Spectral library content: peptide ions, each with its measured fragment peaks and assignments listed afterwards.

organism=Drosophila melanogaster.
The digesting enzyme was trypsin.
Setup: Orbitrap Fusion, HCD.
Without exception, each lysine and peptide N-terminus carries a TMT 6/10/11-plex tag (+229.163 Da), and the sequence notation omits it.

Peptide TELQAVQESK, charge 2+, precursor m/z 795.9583
136.08/16
158.09/4
173.15/7
175.12/13
176.16/7
186.15/5
188.16/8
226.12/4
230.17/100 "intact tag"
248.18/15
287.19/8
303.22/10 "a1"
317.20/4
331.22/17 "b1"
376.28/31 "y1"
404.23/5
422.26/4
432.26/11 "a2"
450.25/5
460.26/47 "b2"
463.31/30 "y2"
473.28/6
473.33/13
479.28/4
490.32/5
507.28/21
513.31/4
545.35/10 "a3"
573.34/26 "b3"
590.37/5
592.35/19 "y3"
596.30/5
641.37/11
642.34/8
667.34/4
670.34/10
673.41/9 "a4"
701.40/46 "b4"
703.38/6 "y4-NH3"
720.41/35 "y4"
727.36/6
744.44/7 "a5"
756.40/6
766.40/4
772.44/45 "b5"
786.95/9 "parent-H2O++"
787.45/10 "parent-NH3++"
819.48/22 "y5"
843.51/5 "a6"
871.43/4
871.51/25 "b6"
890.51/26 "y6"
999.57/13 "b7"
1001.55/6 "y7-NH3"
1018.57/12 "y7"
1128.61/12 "b8"
1131.65/11 "y8"
1260.70/6 "y9"
1361.74/6
1416.76/4
1418.77/4
1432.78/10
1433.78/20
1435.79/19
Estimated probability: 99%

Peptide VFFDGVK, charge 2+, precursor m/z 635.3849
120.08/5 "immonium F"
136.08/14
173.15/4
175.16/2
176.16/4
186.15/4
188.16/5
213.09/6
229.17/3
230.17/100 "intact tag"
233.11/2
245.13/8
248.18/4
256.13/4
301.24/35 "a1"
308.16/3
329.24/43 "b1"
343.25/2
345.20/4
376.28/52 "y1"
393.23/6
448.31/6 "a2"
458.28/4
473.33/2
475.34/5 "y2"
476.31/23 "b2"
485.33/4
489.36/12
506.32/10
529.32/13
532.37/72 "y3"
557.32/4
559.33/5
595.38/5 "a3"
603.32/9
610.38/4
623.38/9 "b3"
626.38/2 "parent-H2O++"
628.39/17
647.39/17 "y4"
669.38/7
674.36/40
709.44/4
723.46/3
738.40/46 "b4"
786.41/3
794.46/18 "y5"
795.42/13 "b5"
798.42/6
837.42/7
840.47/28
866.50/8 "a6"
894.49/12 "b6"
898.49/2
912.50/4
939.54/8
941.53/35 "y6"
946.47/5
1040.60/10
1094.62/3
1097.63/3
1111.63/14
1112.63/27
1114.64/35
Estimated probability: 99%

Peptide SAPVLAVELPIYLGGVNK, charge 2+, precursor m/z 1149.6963
133.42/3
162.36/3
169.13/3
173.39/15
183.15/12 "int. LP-CO"
186.15/5
211.14/5 "int. LP"
214.80/3
230.17/100 "intact tag"
247.52/3
268.17/4 "int. APV"
289.21/11 "a1"
310.21/9 "int. PVL"
313.24/3
317.20/36 "b1"
329.24/4
330.27/3
360.24/31 "a2"
370.23/3 "b2-H2O"
374.21/12 "int. PIY"
376.27/40 "y1"
381.25/18 "int. APVL"
384.24/4
384.74/4
388.24/60 "b2"
452.28/3
473.29/3 "y2-NH3"
480.32/4 "int. PVLAV"
485.29/15 "b3"
490.32/36 "y2"
510.29/3
556.37/30 "a4"
576.62/3
584.36/55 "b4"
589.38/4 "y3"
609.36/6 "int. PVLAVE"
611.57/3
620.98/3
639.92/3
646.41/17 "y4"
669.45/11 "a5"
680.40/3
697.44/50 "b5"
703.43/58 "y5"
740.49/4 "a6"
768.48/68 "b6"
816.51/24 "y6"
867.55/23 "b7"
961.56/3
969.60/3
979.57/26 "y7"
996.59/49 "b8"
1092.66/4 "y8"
1109.68/22 "b9"
1172.68/4 "y9-NH3"
1173.69/5 "y9-NH3 isotope"
1189.71/50 "y9"
1292.30/3
1302.79/11 "y10"
1329.54/3
1431.84/4 "y11"
1432.84/9
1531.91/4
1849.49/3
Estimated probability: 99%

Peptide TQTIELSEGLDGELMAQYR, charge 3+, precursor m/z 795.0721
120.08/6
136.08/11 "immonium Y"
143.12/7 "int. GL-CO"
158.09/7 "y1-NH3"
171.11/5 "int. GL"
175.12/24 "y1"
187.07/6 "int. EG"
199.07/5 "int. SE-H2O"
200.10/5 "int. AQ"
215.14/5 "int. TI"
217.08/11 "int. SE"
225.12/5
230.17/32 "intact tag"
248.18/7
274.10/12 "int. SEG"
294.14/6
300.15/5 "int. EGL"
302.10/10 "int. DGE"
312.15/6
321.16/9 "y2-NH3"
328.20/5
331.22/9 "b1"
338.18/12 "y2"
343.25/5
376.28/22
401.73/5
415.18/5 "int. EGLD"
447.31/5
459.24/6
459.28/17 "b2"
466.24/10 "y3"
505.32/6
516.30/5
532.33/7 "a3"
537.28/27 "y4"
542.31/12 "b3-H2O"
560.32/53 "b3"
645.41/9 "a4"
655.40/6 "b4-H2O"
668.32/29 "y5"
669.37/6
673.41/43 "b4"
764.48/8
774.45/11 "a5"
781.40/28 "y6"
798.42/9
802.45/100 "b5"
910.44/6 "y7"
912.46/15
915.53/28 "b6"
967.47/35 "y8"
968.47/37 "y8 isotope"
984.56/10 "b7-H2O"
985.56/10 "b7-H2O isotope"
1002.57/9 "b7"
1003.57/11 "b7 isotope"
1082.49/24 "y9"
1083.50/31 "y9 isotope"
1131.61/5 "b8"
1132.61/7 "b8 isotope"
1188.63/13 "b9"
1189.63/17 "b9 isotope"
1252.60/8 "y11"
1253.60/13
Estimated probability: 99%

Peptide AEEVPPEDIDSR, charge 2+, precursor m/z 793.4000
138.05/2
158.09/4 "y1-NH3"
175.12/12 "y1"
186.15/2
188.16/2
227.10/1 "int. PE"
227.11/2
230.17/28 "intact tag"
244.14/3 "y2-H2O"
245.12/7 "y2-NH3"
248.18/2
262.15/100 "y2"
273.21/9 "a1"
301.21/12 "b1"
324.15/3 "int. PPE"
342.13/4 "int. PED"
342.14/2
360.15/3 "y3-NH3"
376.28/4
377.18/3 "y3"
402.25/7 "a2"
430.25/21 "b2"
439.18/16 "int. PPED"
457.30/2
490.26/25 "y4"
524.27/2
531.30/19 "a3"
552.27/4 "int. PPEDI"
555.33/2
558.29/2
559.29/84 "b3"
570.24/3 "int. PEDID"
605.29/8 "y5"
630.37/18 "a4"
640.35/1 "b4-H2O"
649.28/1
657.36/2
658.36/57 "b4"
667.29/16 "int. PPEDID"
729.43/2
754.32/2
755.41/4 "b5"
771.35/2
772.33/3
784.39/2 "parent-H2O++"
831.38/6 "y7"
850.39/2
868.40/5
910.43/3 "y8-H2O"
911.41/6 "y8-NH3"
928.44/38 "y8"
981.51/2 "b7"
1027.50/9 "y9"
1096.54/9 "b8"
1138.54/2 "y10-H2O"
1156.55/4 "y10"
1285.59/4 "y11"
1324.64/5 "b10"
1356.63/4
1410.64/2
1413.64/2
1427.66/5
1428.66/13
1430.67/10
Estimated probability: 99%

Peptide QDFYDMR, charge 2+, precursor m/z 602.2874
120.08/2 "immonium F"
136.08/5 "immonium Y"
158.09/6 "y1-NH3"
174.07/5
175.12/18 "y1"
176.16/1
186.15/1
188.16/2
219.08/2
230.17/17 "intact tag"
247.11/1
247.20/1
263.10/1 "int. DF"
271.12/2
279.10/2 "int. YD"
287.19/1
288.15/1 "y2-H2O"
289.13/10 "y2-NH3"
306.16/100 "y2"
330.23/5 "a1"
358.23/9 "b1"
372.28/1
376.28/3
400.28/1
401.27/2
404.16/2 "y3-NH3"
421.19/1 "y3"
426.17/2 "int. DFY"
471.31/1
473.26/30 "b2"
475.34/1
541.19/1 "int. DFYD"
584.25/1 "y4"
592.33/4 "a3"
600.36/2
604.39/1
620.32/17 "b3"
729.40/3
731.32/13 "y5"
755.39/4 "a4"
783.39/7 "b4"
800.41/1
804.47/1
826.43/3
828.47/1
846.35/3 "y6"
881.39/1 "b5-NH3"
898.42/43 "b5"
974.41/2
974.57/1
1028.42/1
1029.41/1
1031.42/1
1045.44/5
1045.61/4
1046.44/9
1046.61/5
1048.45/9
1048.62/2
Estimated probability: 99%